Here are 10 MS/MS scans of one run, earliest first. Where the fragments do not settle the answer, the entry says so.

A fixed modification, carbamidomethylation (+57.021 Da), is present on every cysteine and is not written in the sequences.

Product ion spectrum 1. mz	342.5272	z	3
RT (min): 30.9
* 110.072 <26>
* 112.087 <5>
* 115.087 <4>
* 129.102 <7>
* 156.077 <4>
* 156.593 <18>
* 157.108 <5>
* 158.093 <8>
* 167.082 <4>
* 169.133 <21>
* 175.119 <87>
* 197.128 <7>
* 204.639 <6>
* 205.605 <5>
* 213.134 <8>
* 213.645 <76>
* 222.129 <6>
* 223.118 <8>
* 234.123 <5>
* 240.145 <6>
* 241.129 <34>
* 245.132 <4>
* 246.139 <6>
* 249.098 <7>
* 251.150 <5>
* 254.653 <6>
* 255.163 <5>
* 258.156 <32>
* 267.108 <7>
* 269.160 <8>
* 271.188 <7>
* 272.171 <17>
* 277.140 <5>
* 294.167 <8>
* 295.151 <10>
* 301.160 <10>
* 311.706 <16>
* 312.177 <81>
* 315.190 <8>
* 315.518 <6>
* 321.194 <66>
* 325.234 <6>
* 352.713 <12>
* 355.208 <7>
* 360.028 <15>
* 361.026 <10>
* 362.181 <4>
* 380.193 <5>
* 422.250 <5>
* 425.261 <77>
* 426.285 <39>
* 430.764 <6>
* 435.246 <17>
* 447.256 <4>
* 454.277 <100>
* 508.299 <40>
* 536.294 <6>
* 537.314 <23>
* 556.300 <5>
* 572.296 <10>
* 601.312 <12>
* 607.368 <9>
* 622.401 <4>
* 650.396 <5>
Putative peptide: SR(+14.02)PVM(+15.99)LHR
P(correct): 45%
Close rivals: SR(+14.02)PVM(+15.99)IHR (prob. 45%)
Ions assigned for the leading candidate: 110.07 (Imm-H); 112.09 (Imm-R-NH3); 156.59 (y2++); 157.11 (y1-H2O); 158.09 (y1-NH3); 169.13 (int PV-CO); 175.12 (y1); 197.13 (int PV); 213.13 (y3++); 240.15 (b2-H2O); 241.13 (b2-NH3); 251.15 (int LH); 258.16 (b2); 294.17 (y2-H2O); 295.15 (y2-NH3); 301.16 (b5++); 312.18 (y2); 321.19 (precursor-CH4SO+++); 355.21 (b3); 425.26 (y3); 426.29 (a4); 454.28 (b4); 508.30 (y4-CH4SO); 537.31 (b5-CH4SO); 572.30 (y4); 601.31 (b5); 607.37 (y5-CH4SO); 650.40 (b6-CH4SO)

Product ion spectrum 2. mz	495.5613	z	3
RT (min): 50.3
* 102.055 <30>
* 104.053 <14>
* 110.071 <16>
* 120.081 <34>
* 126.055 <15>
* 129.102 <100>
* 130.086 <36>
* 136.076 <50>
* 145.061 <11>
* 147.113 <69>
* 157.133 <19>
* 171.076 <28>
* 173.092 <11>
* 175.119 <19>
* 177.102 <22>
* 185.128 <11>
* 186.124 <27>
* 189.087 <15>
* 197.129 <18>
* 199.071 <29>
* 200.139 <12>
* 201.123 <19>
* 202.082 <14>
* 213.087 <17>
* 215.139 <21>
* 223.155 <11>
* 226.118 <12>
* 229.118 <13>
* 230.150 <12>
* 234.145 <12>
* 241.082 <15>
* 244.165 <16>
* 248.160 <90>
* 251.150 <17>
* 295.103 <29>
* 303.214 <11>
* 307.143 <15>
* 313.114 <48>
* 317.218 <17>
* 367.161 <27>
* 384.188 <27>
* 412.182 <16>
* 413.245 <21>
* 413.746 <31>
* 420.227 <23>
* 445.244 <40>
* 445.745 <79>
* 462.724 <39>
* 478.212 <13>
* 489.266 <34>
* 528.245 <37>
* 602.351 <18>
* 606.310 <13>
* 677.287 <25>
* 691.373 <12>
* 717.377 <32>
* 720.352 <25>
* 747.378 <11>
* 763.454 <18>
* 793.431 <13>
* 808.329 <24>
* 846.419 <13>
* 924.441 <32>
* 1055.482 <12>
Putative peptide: no peptide assigned

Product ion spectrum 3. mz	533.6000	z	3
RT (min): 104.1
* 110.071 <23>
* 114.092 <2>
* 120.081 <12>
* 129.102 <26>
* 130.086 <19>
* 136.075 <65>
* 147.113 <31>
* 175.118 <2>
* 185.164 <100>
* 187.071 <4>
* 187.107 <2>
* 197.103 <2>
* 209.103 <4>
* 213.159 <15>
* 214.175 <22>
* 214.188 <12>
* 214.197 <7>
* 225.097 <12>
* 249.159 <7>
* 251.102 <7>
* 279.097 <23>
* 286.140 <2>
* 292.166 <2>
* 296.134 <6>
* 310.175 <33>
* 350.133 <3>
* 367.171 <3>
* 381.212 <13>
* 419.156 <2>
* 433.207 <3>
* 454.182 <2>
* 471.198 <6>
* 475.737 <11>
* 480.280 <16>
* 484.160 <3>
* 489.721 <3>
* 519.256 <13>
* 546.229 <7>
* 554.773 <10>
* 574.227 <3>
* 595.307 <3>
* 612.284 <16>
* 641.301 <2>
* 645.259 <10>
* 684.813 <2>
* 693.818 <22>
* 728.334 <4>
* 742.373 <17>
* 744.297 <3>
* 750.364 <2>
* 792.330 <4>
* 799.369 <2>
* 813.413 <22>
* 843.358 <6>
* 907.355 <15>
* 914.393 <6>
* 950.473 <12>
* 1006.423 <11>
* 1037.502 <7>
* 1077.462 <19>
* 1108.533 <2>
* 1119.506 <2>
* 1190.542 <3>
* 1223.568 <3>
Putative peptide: VSFTVDITSSADEVK isolated at M+1
P(correct): 25%
Close rivals: DYRPISLCNVAYK (prob. 15%)
Ions assigned for the leading candidate: 120.08 (Imm-F); 129.10 (y1-H2O); 130.09 (y1-NH3); 147.11 (y1); 187.11 (b2); 950.47 (b9); 1037.50 (b10); 1108.53 (b11); 1223.57 (b12)

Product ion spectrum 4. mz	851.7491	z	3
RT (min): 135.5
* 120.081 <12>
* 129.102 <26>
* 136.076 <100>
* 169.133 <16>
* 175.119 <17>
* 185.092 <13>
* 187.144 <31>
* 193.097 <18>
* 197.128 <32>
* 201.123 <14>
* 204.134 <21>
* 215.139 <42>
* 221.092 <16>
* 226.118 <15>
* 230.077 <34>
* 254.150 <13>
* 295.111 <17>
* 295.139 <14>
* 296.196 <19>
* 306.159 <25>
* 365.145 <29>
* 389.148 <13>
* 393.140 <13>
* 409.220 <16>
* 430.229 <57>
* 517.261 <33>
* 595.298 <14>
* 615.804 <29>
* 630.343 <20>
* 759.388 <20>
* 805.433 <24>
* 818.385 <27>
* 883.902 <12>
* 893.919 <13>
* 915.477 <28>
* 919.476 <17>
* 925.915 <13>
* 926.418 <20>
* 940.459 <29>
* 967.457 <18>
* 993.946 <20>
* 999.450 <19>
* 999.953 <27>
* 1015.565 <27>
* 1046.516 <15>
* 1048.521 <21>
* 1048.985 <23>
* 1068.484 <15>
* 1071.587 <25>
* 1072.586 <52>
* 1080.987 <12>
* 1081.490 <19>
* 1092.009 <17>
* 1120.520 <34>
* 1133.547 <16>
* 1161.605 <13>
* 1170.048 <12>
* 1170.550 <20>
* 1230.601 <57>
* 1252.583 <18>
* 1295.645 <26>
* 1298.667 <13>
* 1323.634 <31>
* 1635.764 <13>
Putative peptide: unknown

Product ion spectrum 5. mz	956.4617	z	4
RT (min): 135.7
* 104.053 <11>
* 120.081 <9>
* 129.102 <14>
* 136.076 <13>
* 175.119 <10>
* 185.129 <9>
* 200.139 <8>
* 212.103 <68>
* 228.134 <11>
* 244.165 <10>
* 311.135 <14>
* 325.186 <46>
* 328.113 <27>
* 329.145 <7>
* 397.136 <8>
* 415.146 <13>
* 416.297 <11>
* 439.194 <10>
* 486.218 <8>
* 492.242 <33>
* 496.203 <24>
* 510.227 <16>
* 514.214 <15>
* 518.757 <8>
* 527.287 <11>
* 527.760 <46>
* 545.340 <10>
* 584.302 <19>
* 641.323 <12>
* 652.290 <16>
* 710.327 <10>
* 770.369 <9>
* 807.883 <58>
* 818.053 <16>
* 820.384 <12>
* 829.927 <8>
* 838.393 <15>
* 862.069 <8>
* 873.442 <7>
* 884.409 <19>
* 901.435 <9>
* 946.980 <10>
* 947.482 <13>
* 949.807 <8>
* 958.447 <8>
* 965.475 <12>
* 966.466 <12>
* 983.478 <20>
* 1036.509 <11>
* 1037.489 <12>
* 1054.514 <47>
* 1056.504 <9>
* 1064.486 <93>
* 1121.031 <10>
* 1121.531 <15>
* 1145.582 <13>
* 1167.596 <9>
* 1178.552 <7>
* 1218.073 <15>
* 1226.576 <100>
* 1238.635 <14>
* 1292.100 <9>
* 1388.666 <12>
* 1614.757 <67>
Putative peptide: none found

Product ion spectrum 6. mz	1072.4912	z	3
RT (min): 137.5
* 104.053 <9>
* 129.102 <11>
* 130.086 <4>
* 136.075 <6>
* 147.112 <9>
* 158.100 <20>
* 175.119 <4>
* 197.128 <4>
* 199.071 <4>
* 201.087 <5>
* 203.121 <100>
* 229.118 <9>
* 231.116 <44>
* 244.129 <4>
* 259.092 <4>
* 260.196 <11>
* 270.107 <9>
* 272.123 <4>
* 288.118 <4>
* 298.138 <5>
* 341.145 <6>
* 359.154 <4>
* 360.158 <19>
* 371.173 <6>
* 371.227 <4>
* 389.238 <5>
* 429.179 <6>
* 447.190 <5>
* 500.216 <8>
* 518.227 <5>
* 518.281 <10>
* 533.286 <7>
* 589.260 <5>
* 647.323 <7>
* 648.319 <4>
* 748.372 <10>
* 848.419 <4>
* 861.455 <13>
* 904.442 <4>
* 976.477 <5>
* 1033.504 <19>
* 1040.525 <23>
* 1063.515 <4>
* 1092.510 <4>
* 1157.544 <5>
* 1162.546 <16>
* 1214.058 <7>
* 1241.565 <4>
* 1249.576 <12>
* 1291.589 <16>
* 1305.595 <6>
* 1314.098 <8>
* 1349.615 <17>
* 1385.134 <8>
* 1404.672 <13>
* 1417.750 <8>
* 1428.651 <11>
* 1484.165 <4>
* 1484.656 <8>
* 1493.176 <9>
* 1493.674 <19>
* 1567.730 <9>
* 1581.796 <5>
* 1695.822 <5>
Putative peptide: MVESAAEANEELMDKYLEEGDLSE(+14.02)EEIK
P(correct): 60%
Ions assigned: 104.05 (Imm-M); 129.10 (y1-H2O); 130.09 (y1-NH3); 136.08 (Imm-Y); 147.11 (y1); 201.09 (int AE); 203.12 (a2); 229.12 (int VE); 231.12 (b2); 244.13 (int DK); 259.09 (int EE); 260.20 (y2); 270.11 (int ESA-H2O); 272.12 (int AAE); 288.12 (int ESA); 359.15 (int ESAA); 360.16 (b3); 371.23 (y3-H2O); 389.24 (y3); 429.18 (b4-H2O); 447.19 (b4); 500.22 (b5-H2O); 518.23 (b5); 518.28 (y4); 589.26 (b6); 748.37 (y6); 848.42 (y14++); 861.46 (y7); 976.48 (y8); 1033.50 (y9); 1092.51 (y18++); 1162.55 (y10); 1214.06 (y20++); 1249.58 (y21++); 1291.59 (y11); 1305.60 (y22-NH3++); 1314.10 (y22++); 1385.13 (y24++); 1404.67 (y12); 1428.65 (y25++); 1484.17 (y26-H2O++); 1484.66 (y26-NH3++); 1493.18 (y26++); 1493.67 (y26++ isotope); 1567.73 (y13); 1695.82 (y14)

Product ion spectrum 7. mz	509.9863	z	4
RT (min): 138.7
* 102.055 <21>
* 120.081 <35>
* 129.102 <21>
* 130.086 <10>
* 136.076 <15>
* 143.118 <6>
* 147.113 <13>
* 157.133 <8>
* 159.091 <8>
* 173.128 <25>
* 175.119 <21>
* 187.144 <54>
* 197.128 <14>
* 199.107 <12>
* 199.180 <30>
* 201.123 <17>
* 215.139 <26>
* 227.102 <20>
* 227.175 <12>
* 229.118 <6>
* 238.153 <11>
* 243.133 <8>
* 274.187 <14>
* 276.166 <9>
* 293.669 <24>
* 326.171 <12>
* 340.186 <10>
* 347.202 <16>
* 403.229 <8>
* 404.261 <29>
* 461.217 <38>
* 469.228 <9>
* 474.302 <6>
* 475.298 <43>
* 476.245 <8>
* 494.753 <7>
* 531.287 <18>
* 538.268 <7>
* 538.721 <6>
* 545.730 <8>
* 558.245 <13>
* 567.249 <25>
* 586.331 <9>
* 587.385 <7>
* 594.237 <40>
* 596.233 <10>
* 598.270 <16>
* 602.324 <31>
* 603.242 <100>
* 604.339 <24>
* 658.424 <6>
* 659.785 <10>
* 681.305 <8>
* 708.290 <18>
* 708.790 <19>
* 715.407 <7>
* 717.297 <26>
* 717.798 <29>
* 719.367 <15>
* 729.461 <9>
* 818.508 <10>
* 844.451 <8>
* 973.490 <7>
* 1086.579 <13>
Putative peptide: ELAAFSQFASDLDEATRK plus a calcium ion in place of two protons (+37.947 Da), site not determined
P(correct): 40%
Ions assigned: 102.06 (a1); 120.08 (Imm-F); 129.10 (y1-H2O); 130.09 (y1-NH3); 147.11 (y1); 215.14 (a2); 238.15 (y4++); 243.13 (b2); 293.67 (y5-H2O++); 404.26 (y3); 475.30 (y4); 586.33 (y5-H2O); 604.34 (y5); 719.37 (y6)

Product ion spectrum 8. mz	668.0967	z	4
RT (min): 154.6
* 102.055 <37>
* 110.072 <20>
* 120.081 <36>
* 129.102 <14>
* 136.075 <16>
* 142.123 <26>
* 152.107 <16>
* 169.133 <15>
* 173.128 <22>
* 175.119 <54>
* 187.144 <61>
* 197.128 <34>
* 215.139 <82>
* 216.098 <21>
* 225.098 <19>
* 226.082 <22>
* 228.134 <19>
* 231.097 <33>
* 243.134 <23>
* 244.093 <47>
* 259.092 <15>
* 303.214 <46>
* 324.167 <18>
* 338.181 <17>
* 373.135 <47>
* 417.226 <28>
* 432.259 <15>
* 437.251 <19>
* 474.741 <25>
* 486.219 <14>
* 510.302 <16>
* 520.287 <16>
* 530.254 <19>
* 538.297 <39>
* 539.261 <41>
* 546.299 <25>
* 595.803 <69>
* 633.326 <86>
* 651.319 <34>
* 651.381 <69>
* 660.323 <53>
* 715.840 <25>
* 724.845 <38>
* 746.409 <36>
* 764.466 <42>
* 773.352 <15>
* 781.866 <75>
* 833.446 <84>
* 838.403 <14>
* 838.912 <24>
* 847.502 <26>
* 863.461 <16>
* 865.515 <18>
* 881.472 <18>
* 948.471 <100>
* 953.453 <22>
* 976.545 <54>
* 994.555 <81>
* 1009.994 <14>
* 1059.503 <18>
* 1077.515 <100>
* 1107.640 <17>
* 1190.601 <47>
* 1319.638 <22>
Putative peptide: LTVSHLLSE(+14.02)VNEELEESLSNEKR
P(correct): 30%
Ions assigned: 102.06 (Imm-E); 110.07 (Imm-H); 175.12 (y1); 187.14 (a2); 197.13 (b2-H2O); 215.14 (b2); 216.10 (int NE-CO); 225.10 (int SH); 226.08 (int NE-H2O); 231.10 (int SE(+14.02)); 243.13 (int E(+14.02)V); 244.09 (int NE); 259.09 (int EE); 303.21 (y2); 324.17 (int VSH); 338.18 (int SHL); 373.14 (int NEE); 417.23 (y7++); 432.26 (y3); 437.25 (int VSHL); 486.22 (int E(+14.02)VNE); 510.30 (a5); 520.29 (b5-H2O); 538.30 (b5); 546.30 (y4); 633.33 (y5); 651.38 (b6); 746.41 (y6); 764.47 (b7); 833.45 (y7); 838.40 (y14++); 838.91 (y14++ isotope); 953.45 (y16++); 976.55 (b9-H2O); 994.56 (b9); 1009.99 (y17++)

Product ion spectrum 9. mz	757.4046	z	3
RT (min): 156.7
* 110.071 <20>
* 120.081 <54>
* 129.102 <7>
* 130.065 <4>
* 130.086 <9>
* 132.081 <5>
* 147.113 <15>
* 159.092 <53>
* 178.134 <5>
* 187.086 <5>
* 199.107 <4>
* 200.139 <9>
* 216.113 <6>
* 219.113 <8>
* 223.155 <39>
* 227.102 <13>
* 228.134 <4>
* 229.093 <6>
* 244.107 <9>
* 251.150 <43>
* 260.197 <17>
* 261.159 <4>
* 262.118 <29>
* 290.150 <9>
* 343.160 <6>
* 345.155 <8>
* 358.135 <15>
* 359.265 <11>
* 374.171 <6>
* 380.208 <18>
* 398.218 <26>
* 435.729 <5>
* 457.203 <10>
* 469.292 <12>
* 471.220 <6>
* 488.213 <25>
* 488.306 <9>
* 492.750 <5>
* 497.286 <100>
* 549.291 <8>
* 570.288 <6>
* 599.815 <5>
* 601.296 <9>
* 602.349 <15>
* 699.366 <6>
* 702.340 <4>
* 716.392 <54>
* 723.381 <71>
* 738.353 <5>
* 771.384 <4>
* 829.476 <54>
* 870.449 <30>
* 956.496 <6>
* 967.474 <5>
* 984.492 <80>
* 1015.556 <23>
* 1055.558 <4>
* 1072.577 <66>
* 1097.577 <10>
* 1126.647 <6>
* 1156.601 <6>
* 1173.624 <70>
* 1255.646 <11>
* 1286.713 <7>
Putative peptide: no confident match

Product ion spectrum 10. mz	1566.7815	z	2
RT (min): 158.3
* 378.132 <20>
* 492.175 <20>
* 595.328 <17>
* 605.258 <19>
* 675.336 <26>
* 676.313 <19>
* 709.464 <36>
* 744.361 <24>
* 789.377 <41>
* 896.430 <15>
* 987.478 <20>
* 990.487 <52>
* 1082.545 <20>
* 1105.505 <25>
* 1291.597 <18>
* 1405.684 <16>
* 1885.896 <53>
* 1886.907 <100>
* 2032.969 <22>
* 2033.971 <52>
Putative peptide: no peptide assigned

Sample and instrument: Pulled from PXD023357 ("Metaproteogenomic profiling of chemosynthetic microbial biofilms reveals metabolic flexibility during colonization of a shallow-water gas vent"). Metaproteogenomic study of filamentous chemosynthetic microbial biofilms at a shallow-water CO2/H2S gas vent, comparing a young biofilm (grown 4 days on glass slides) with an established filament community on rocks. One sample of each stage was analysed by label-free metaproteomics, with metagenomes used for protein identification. The sample: organism: microbial mat metagenome (Epsilon- and Gammaproteobacteria); material: filamentous microbial biofilm; setting: shallow-water marine gas vent, about 3 m depth; extract: total protein, Laemmli buffer and urea, in-gel trypsin digest; method: label-free nanoLC-MS/MS, C18, Q Exactive HF, data-dependent acquisition. Digest: trypsin.